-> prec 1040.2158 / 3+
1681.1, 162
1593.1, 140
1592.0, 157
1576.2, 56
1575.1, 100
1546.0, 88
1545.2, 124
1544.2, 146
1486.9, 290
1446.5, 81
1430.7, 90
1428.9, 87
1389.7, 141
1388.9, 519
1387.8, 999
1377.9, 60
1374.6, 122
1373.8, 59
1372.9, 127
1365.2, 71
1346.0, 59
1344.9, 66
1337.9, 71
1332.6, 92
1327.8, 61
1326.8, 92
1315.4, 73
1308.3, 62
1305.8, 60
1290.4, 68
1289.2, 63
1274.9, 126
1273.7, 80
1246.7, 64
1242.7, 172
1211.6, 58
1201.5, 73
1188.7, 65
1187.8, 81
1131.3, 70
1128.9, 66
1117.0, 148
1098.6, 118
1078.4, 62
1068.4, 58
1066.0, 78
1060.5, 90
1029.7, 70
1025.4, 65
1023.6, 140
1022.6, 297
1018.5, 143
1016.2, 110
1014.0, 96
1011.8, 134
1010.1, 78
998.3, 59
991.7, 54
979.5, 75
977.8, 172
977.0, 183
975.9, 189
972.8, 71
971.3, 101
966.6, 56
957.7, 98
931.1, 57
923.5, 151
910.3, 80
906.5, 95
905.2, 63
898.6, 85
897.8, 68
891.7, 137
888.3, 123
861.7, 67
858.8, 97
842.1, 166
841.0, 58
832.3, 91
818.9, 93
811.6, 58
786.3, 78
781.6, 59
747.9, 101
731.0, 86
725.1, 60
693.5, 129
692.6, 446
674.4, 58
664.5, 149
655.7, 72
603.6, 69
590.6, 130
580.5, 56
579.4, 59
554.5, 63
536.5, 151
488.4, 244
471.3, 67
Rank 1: LQEQHLSSPQGVQLDIASQ[Deamidated]SLDQEILLK
Estimated confidence: doubtful
Not ruled out: LQEQHLSSPQ[Deamidated]GVQLDIASQSLDQEILLK (doubtful); LQEQHLSSPQGVQ[Deamidated]LDIASQSLDQEILLK (doubtful); LQEQ[Deamidated]HLSSPQGVQLDIASQSLDQEILLK (doubtful)
Peak identities for the leading candidate: 923.5 = b(8), 957.7 = y(17)++ or b(18)-H2O++, 966.6 = b(18)++, 1098.6 = y(20)++, 1131.3 = b(21)++, 1187.8 = y(10), 1274.9 = y(11), 1374.6 = y(25)++, 1486.9 = b(27)++

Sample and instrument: Derived from Homo sapiens. Experimental condition: strain: HUVEC; material: cells. enzyme=trypsin. Peptides were fragmented with CID and the spectra were recorded on LTQ Orbitrap Elite. Fragments were measured at unit resolution, so match them within 0.5 m/z.